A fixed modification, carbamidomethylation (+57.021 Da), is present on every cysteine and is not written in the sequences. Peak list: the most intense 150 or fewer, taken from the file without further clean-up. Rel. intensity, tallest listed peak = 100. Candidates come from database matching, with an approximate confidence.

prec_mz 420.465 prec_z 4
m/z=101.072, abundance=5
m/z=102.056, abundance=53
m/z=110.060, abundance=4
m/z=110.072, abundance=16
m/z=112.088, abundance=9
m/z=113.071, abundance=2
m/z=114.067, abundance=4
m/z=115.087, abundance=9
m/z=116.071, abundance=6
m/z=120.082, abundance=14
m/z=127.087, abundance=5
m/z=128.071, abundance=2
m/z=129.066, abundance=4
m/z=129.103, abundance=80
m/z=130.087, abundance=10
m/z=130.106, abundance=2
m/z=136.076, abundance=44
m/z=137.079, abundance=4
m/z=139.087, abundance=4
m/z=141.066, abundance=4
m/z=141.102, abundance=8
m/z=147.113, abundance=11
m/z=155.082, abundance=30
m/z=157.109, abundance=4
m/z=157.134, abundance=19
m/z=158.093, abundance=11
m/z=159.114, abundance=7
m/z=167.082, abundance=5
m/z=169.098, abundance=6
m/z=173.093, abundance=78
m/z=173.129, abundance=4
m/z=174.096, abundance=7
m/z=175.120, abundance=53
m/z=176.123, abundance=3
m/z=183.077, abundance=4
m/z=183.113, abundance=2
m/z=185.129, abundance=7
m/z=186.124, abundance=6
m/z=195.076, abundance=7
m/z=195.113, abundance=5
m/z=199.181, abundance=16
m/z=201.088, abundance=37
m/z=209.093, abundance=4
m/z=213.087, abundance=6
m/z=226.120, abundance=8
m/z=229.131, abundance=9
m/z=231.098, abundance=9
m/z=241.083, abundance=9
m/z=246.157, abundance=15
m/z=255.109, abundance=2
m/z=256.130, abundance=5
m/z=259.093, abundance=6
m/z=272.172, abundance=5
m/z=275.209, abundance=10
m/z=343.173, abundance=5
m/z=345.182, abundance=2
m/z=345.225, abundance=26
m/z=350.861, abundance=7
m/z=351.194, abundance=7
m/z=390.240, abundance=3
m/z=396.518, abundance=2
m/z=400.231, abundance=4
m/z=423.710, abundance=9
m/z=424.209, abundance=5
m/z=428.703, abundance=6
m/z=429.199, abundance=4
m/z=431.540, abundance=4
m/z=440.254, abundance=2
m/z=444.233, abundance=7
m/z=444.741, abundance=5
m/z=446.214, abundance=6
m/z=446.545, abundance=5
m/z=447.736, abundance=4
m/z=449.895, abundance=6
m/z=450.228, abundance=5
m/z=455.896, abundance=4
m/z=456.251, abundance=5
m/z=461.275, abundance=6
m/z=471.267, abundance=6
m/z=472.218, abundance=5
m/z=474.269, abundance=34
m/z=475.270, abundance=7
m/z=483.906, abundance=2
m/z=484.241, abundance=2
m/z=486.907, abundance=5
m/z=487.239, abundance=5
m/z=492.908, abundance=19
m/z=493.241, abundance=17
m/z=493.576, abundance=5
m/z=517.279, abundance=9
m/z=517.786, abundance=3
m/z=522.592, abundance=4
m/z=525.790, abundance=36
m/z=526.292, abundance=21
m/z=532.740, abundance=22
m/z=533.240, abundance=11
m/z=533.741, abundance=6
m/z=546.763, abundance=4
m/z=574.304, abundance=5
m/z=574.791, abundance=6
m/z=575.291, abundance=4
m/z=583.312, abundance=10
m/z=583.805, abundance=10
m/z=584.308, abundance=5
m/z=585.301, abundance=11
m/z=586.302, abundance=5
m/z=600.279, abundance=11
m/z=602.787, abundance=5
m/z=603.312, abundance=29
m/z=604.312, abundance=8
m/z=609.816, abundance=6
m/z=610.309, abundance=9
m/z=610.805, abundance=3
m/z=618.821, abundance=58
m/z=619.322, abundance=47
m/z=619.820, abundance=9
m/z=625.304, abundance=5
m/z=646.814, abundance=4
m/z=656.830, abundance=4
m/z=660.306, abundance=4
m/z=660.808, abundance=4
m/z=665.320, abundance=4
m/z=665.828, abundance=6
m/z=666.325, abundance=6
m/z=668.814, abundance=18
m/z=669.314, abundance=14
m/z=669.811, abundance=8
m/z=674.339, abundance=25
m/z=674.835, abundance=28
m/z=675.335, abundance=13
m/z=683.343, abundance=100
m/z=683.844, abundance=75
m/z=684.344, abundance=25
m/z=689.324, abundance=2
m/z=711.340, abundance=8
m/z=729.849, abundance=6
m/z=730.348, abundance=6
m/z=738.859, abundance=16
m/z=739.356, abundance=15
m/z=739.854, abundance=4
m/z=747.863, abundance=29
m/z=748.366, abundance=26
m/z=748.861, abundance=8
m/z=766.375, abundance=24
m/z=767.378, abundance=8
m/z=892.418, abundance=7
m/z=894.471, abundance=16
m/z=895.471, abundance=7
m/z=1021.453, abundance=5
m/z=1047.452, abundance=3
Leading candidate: IAEEADRKYEEVAR
Reliability: almost certain
PTMs: none
Elemental formula: C71H115N21O26
Theoretical neutral mass: 1677.8322 Da
Bonds covered: 12 of 13
Order not fixed by the main ion series: A5-D6
Fragment matches:
imm E	102.056
imm R-NH3	112.088
imm Y	136.076
imm Y+i	137.079
y1-H2O	157.109
a2	157.134
y1-NH3	158.093
int AE-CO	173.093
int AE-CO+i	174.096
y1	175.120
y1+i	176.123
int AE-H2O	183.077
b2	185.129
int AE	201.088
y2-NH3	229.131
int EE-CO	231.098
int EE-H2O	241.083
y2	246.157
int EE	259.093
int ADR	343.173
y3	345.225
y8^3	350.861
y8^3+i	351.194
int DRK	400.231
int EEVA	429.199
y7^2	447.736
y11^3	455.896
int ADRK	471.267
int EADR	472.218
y4	474.269
y4+i	475.270
y8-NH3^2	517.279
y13^3	522.592
y8^2	525.790
y8^2+i	526.292
y9-H2O^2	574.304
y9-NH3^2	574.791
y9-NH3^2+i	575.291
y5-H2O	585.301
y5-H2O+i	586.302
y5	603.312
y5+i	604.312
y10-H2O^2	609.816
y10-NH3^2	610.309
y10-NH3^2+i	610.805
y10^2	618.821
y10^2+i	619.322
y10^2+2i	619.820
y11-H2O^2	674.339
y11-NH3^2	674.835
y11-NH3^2+i	675.335
y11^2	683.343
y11^2+i	683.844
y11^2+2i	684.344
y12-H2O^2	738.859
y12-H2O^2+i	739.356
y12-H2O^2+2i	739.854
y12^2	747.863
y12^2+i	748.366
y6	766.375
y6+i	767.378
y7	894.471
y7+i	895.471

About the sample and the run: The sample was sourced from Homo sapiens. Sample details: strain: HUVEC (primary human umbilical vein endothelial cells); material: endothelial cells; treatment: interleukin 1-beta; extract: nuclear protein fraction; method: label-free DDA, Q Exactive. Note that fragmentation was by HCD.